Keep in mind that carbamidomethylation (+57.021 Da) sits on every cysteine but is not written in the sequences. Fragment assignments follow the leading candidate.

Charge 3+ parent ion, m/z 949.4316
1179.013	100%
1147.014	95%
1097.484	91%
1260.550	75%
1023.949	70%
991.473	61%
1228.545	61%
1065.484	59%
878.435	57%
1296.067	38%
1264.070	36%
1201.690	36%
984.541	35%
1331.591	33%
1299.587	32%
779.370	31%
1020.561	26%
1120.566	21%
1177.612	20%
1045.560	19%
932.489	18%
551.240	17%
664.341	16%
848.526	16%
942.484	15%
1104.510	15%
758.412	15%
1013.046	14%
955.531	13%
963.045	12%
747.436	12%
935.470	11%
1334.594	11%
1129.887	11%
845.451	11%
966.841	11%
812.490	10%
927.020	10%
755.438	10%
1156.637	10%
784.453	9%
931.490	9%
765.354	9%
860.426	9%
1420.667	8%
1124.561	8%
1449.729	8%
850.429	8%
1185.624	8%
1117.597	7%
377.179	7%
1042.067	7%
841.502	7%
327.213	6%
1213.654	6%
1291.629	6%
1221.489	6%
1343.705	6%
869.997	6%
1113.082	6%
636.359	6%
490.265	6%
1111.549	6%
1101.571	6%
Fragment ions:
490.265: b5
1023.949: y17²⁺
1065.484: y18-CH4SO²⁺
1097.484: y18²⁺
1147.014: y19-CH4SO²⁺
1179.013: y19²⁺
1228.545: y20-CH4SO²⁺
1260.550: y20²⁺
1264.070: y21-CH4SO²⁺
1296.067: y21²⁺
1299.587: y22-CH4SO²⁺
1331.591: y22²⁺
Peptide: ALAAYYFGSEEAMIRLDM[Oxidation]SEFMER - more likely than not; or ALAAYYFGSEEAM[Oxidation]IRLDMSEFMER - less likely; or ALAAYYFGSEEAMIRLDMSEFM[Oxidation]ER - less likely

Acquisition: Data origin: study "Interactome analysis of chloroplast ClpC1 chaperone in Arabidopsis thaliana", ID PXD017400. The sample analysed here came from Arabidopsis thaliana. Protein cleavage by trypsin. Acquisition instrument: Q Exactive.